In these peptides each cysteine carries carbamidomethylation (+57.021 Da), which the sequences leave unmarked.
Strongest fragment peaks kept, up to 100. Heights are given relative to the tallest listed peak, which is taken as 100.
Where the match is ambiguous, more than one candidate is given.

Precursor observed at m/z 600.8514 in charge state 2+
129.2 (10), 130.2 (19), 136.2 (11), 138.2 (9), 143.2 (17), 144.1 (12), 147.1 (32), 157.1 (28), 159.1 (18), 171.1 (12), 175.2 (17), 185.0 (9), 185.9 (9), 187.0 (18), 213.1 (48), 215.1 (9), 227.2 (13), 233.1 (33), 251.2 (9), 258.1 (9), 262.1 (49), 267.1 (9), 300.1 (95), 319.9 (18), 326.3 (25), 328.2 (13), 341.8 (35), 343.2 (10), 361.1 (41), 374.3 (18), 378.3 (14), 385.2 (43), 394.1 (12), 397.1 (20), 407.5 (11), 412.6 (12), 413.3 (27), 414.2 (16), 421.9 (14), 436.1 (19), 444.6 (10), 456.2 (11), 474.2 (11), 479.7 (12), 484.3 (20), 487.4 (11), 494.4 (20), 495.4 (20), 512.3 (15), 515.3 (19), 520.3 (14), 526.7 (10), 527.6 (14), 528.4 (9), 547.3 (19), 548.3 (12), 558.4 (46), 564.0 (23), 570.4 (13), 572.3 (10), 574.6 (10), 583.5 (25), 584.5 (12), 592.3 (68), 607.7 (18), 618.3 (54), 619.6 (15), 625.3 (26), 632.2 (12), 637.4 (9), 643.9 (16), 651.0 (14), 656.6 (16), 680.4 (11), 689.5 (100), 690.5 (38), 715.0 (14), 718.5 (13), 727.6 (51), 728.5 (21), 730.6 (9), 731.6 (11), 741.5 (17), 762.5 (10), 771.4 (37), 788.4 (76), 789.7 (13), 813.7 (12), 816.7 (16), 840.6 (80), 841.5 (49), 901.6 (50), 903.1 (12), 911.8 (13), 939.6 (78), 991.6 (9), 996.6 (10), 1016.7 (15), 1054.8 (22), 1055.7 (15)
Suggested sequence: RIDASLAIVDK (prob. 99%)
Modifications: none; Formula: C52H93N15O17; Monoisotopic mass: 1199.6874 Da; Precursor error: +0.7 ppm; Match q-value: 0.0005
Peak assignments: 129.2 (a1+ or y1-H2O+); 147.1 (y1+); 262.1 (y2+); 343.2 (y3-H2O+); 361.1 (y3+); 385.2 (b3+); 456.2 (b4+); 474.2 (y4+); 592.3 (precursor-H2O++); 727.6 (b7+); 728.5 (b7+ isotope); 840.6 (b8+); 841.5 (b8+ isotope); 939.6 (b9+); 1054.8 (b10+); 1055.7 (b10+ isotope)

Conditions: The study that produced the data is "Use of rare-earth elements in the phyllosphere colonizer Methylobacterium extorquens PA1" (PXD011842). Organism(s): Methylorubrum extorquens PA1. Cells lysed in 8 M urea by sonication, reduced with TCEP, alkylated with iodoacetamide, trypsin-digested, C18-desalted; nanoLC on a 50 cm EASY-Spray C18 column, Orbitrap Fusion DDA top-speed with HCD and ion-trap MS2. Experimental condition: strain: PA1; material: bacterial cells; setting: in planta (Arabidopsis thaliana phyllosphere). Peptides were generated by digestion with trypsin. Fragmentation by HCD; spectra measured on Orbitrap Fusion. Fragment tolerance: 0.5 m/z.